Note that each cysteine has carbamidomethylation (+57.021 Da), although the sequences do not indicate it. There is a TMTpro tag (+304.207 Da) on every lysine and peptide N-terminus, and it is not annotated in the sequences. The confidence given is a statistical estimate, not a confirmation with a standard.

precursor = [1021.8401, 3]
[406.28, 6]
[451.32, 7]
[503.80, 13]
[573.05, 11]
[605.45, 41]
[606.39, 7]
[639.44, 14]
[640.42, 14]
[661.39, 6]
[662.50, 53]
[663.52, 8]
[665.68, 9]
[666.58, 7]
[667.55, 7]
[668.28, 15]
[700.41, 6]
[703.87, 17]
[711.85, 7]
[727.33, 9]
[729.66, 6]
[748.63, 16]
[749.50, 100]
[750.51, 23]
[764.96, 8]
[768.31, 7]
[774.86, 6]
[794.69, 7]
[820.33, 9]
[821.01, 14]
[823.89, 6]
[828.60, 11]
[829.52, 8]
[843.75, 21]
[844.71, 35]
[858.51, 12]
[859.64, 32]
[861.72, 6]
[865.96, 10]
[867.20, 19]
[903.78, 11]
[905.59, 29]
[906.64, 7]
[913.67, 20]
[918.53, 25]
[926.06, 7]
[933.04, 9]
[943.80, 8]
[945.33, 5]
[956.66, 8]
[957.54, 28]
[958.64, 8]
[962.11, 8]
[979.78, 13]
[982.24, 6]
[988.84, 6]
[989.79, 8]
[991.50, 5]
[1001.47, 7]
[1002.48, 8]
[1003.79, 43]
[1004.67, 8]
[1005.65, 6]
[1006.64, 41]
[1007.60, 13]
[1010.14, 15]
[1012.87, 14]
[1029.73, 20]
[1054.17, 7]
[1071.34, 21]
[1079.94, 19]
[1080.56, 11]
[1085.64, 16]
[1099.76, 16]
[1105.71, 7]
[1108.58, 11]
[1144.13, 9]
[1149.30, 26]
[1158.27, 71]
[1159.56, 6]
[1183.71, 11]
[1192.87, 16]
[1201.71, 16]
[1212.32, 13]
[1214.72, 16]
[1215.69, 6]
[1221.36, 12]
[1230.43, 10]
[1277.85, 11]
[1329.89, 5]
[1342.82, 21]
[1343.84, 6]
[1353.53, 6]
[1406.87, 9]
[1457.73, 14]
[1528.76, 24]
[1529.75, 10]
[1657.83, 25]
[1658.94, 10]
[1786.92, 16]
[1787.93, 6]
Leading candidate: TYASTEQEQDAEEN[+0.9840]GVTGVSGPGK
Confidence in the match: probable
Modified residues: deamidation on N14
Theoretical neutral mass: 3062.4813 Da
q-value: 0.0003
Taxon: Homo sapiens
Observed mass: 3062.498 Da
Matched peaks:
m/z 406.28: b_1
m/z 451.32: y_1
m/z 503.80: y_8^2
m/z 605.45: y_3
m/z 606.39: y_3 iso1
m/z 639.44: y_11^2
m/z 640.42: b_3
m/z 662.50: y_4
m/z 663.52: y_4 iso1
m/z 703.87: y_12^2
m/z 727.33: b_4
m/z 749.50: y_5
m/z 750.51: y_5 iso1
m/z 768.31: y_13^2
m/z 828.60: b_5
m/z 861.72: y_15^2
m/z 905.59: y_7
m/z 906.64: y_7 iso1
m/z 957.54: b_6
m/z 958.64: b_6 iso1
m/z 1006.64: y_8
m/z 1007.60: y_8 iso1
m/z 1029.73: b_16^2
m/z 1054.17: y_18^2
m/z 1079.94: b_17^2
m/z 1085.64: b_7
m/z 1099.76: b_18-H2O^2
m/z 1105.71: y_9
m/z 1108.58: b_18^2
m/z 1149.30: b_19-H2O^2
m/z 1158.27: b_19^2
m/z 1201.71: b_20^2
m/z 1214.72: b_8
m/z 1215.69: b_8 iso1
m/z 1230.43: b_21^2
m/z 1277.85: y_11
m/z 1329.89: y_23^2
m/z 1342.82: b_9
m/z 1343.84: b_9 iso1
m/z 1406.87: y_12
m/z 1457.73: b_10
m/z 1528.76: b_11
m/z 1529.75: b_11 iso1
m/z 1657.83: b_12
m/z 1658.94: b_12 iso1
m/z 1786.92: b_13
m/z 1787.93: b_13 iso1

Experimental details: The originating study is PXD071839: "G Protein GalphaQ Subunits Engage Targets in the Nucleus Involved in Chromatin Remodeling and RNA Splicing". Sample organism: Homo sapiens. Biotin labeling (500 µM, 1 h), streptavidin pulldown, on-bead trypsin digestion, TMT10plex labeling, high-pH reversed-phase fractionation into 8 fractions; nano-LC C18 on Orbitrap Fusion with multinotch SPS-MS3; Proteome Discoverer 2.4. Sample details: strain: HEK293A; material: cells; extract: streptavidin pulldown of biotinylated proteins; multiplexed conditions: Galphaq(Q209L)-TurboID, Galphaq(wild type)-TurboID, TurboID-CaaX control. Cleavage enzyme: trypsin. The measurements used Orbitrap Fusion as the mass spectrometer and CID for fragmentation. MS2 resolution: low (0.5 m/z tolerance).